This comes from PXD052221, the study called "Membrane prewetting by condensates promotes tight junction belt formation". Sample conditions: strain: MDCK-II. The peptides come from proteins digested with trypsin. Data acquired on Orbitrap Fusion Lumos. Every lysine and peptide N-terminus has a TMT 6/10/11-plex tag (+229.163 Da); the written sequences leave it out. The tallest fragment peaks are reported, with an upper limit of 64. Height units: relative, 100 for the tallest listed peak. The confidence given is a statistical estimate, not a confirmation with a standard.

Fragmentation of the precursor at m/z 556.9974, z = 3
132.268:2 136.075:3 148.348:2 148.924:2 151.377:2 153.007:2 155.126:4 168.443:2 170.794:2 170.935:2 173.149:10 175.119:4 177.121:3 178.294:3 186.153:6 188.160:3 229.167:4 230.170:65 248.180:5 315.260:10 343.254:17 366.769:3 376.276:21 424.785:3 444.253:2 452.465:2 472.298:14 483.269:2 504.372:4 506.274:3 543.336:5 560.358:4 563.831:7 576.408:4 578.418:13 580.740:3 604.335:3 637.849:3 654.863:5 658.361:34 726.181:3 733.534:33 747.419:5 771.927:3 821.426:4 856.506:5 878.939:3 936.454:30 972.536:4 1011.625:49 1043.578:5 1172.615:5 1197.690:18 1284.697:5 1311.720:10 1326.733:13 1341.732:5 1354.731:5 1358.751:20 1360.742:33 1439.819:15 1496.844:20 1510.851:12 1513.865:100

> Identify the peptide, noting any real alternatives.
LEADYDKK
Estimated probability: 0.99

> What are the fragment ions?
| m/z | ion |
|---|---|
| 136.08 | Y immonium |
| 230.17 | cleaved tag |
| 315.26 | a(1) |
| 343.25 | b(1) |
| 376.28 | y(1) |
| 424.79 | y(3)++ |
| 472.30 | b(2) |
| 543.34 | b(3) |
| 563.83 | y(5)++ |
| 654.86 | y(7)-H2O++ |
| 658.36 | b(4) |
| 733.53 | y(2) |
| 821.43 | b(5) |
| 936.45 | b(6) |
| 1011.63 | y(4) |
| 1197.69 | y(6) |
| 1326.73 | y(7) |

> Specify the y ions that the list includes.
y1, y2, y3, y4, y5, y6 and y7.

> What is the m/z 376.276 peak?
m/z 376.276: y(1), the last residue (K), charge 1+.

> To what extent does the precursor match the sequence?
The calculated m/z comes out at 556.9974, for an error of +0.1 ppm.